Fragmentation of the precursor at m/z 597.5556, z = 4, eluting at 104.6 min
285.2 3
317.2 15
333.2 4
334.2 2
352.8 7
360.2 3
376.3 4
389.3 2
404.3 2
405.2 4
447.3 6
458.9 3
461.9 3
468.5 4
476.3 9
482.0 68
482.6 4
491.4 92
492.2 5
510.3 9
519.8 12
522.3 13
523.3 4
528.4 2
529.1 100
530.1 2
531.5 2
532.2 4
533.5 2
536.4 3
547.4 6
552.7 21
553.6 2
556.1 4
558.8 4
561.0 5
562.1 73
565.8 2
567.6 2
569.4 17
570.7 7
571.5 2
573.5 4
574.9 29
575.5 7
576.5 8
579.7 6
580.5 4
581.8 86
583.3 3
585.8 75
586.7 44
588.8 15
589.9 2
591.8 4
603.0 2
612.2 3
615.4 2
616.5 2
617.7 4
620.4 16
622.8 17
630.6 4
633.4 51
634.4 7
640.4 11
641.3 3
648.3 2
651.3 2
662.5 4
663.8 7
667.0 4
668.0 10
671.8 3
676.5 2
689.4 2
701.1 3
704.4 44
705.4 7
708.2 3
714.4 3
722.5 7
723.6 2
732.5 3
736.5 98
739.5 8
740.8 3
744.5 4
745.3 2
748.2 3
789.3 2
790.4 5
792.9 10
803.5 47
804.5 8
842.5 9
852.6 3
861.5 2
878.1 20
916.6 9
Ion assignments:
389.3,y3
536.4,y4
633.4,y5
317.2,y5 2+
704.4,y6
803.5,y7
916.6,y8
620.4,y10 2+
622.8,y15 3+
522.3,b2
510.3,b6 2+
574.9,b7 2+
668.0,b8 2+
736.5,b9 2+
491.4,b9 3+
792.9,b10 2+
529.1,b10 3+
842.5,b11 2+
562.1,b11 3+
878.1,b12 2+
585.8,b12 3+
523.3,b2 M+1
634.4,y5 M+1
705.4,y6 M+1
804.5,y7 M+1
Candidates:
1. (tmt)-YEPERDEWHLVAPM(ox)LTR - very strong, 99%
Modified residues: a TMT 6/10/11-plex tag on the N-terminus and oxidation on M14
Bonds covered: 10 of 16
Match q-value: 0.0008
Source protein: Kelch-like ECH-associated protein 1 (KEAP1, Q14145)
Species: Homo sapiens
Observed mass: 2386.193 Da

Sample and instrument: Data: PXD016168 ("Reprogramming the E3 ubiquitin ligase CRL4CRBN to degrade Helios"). The sample was obtained from Homo sapiens. Sample conditions: run type: fraction series; strain: Jurkat; material: cells; health: T-cell acute lymphoblastic leukemia cell line; time: 4 hours; tmt channels: vehicle (DMSO) x3, ALV1 1 µM, ALV2 1 µM; fraction: 22. The digest was prepared with trypsin. The measurements used Orbitrap Fusion Lumos as the mass spectrometer and CID for fragmentation. Fragment m/z values are accurate only to about 0.5.